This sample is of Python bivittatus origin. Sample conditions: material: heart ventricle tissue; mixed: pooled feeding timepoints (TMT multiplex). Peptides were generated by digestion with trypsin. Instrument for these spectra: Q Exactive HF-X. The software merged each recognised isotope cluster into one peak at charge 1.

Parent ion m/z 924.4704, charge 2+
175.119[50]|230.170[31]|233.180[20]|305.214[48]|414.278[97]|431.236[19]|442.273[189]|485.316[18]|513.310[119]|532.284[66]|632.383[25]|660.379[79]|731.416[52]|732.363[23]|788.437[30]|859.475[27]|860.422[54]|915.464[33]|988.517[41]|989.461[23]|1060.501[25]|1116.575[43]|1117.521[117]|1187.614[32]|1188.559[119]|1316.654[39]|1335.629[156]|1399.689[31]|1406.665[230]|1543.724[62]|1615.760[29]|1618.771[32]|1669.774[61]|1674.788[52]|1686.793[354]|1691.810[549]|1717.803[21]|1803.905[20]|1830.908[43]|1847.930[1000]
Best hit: (tmtpro)-HAFAGAEQAETAANR
Reliability: 99%
Alternative assignments: none found
Modifications: a TMTpro tag on the N-terminus; Formula: C72[13C]7H123N23[15N]2O26; Monoisotopic mass: 1846.9247 Da; Precursor mass error: +0.9 ppm; Matched intensity: 69%; Bonds covered: 12 of 14; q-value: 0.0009; Cleavage: one end was not made by the enzyme
Assignments:
175.119[50] (y1)|230.170[31] (unknown)|233.180[20] (unknown)|305.214[48] (tag ion)|414.278[97] (a1)|431.236[19] (y4)|442.273[189] (b1)|485.316[18] (a2)|513.310[119] (b2)|532.284[66] (y5)|632.383[25] (a3)|660.379[79] (b3)|731.416[52] (b4)|732.363[23] (y7)|788.437[30] (b5)|859.475[27] (b6)|860.422[54] (y8)|915.464[33] (precursor-H2O++)|988.517[41] (b7)|989.461[23] (y9)|1060.501[25] (y10)|1116.575[43] (b8)|1117.521[117] (y11)|1187.614[32] (b9)|1188.559[119] (y12)|1316.654[39] (b10)|1335.629[156] (y13)|1399.689[31] (b11-H2O)|1406.665[230] (y14)|1543.724[62] (unknown)|1615.760[29] (unknown)|1618.771[32] (unknown)|1669.774[61] (unknown)|1674.788[52] (unknown)|1686.793[354] (unknown)|1691.810[549] (unknown)|1717.803[21] (unknown)|1803.905[20] (unknown)|1830.908[43] (unknown)|1847.930[1000] (precursor)